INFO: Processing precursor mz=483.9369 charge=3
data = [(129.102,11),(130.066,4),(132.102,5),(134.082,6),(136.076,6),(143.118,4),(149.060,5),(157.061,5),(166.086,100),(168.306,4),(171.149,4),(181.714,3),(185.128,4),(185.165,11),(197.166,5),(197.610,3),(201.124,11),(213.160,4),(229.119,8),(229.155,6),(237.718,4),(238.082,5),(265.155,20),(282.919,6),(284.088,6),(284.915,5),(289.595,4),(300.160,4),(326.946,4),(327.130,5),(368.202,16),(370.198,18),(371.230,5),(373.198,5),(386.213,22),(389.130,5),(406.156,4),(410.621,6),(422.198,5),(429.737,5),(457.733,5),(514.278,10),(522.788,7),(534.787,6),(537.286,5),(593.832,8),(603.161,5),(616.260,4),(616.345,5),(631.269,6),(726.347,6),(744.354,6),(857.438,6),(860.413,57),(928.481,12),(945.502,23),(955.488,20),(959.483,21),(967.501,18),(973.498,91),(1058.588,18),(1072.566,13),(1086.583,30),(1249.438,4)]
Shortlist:
1. TKKNGSEDILVVF - 0.99
PTMs: none
Elemental formula: C65H108N16O21
Monoisotopic mass: 1448.7875 Da
Precursor mass error: +0.9 ppm
Bond coverage: 7 of 12
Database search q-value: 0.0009
Protein match: Conserved regulator of innate immunity protein 3 (cri-3, Q21018)
Location: 84-96
Protein's organism: Caenorhabditis elegans
Order not fixed by the main ion series: T1-S6
Fragment matches: 166.086 [y1+], 265.155 [y2+], 616.345 [b6+], 373.198 [b7++], 860.413 [b8+], 973.498 [b9+], 1086.583 [b10+], 300.160 [b6-NH3++], 422.198 [b8-NH3++], 955.488 [b9-H2O+], 534.787 [b10-H2O++], 945.502 [a9+], 1058.588 [a10+], 185.165 [internal LV-CO], 201.124 [internal DI-CO], 213.160 [internal LV], 229.119 [internal DI], 389.130 [internal GSED]

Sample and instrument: The sample was taken from Caenorhabditis elegans. Recorded for this sample: strain: syp-4::ha(ie29); gfp::cosa-1(meIs8); genotype: HA-tagged SYP-4, GFP-tagged COSA-1; material: meiotic nuclei from germline; time: young adult (48 hours after L1); medium: peptone-enriched nematode growth medium with E. coli OP50; treatment: bait: anti-HA antibody (SYP-4::HA); extract: anti-HA immunoprecipitation, in-gel digestion. Digested with chymotrypsin.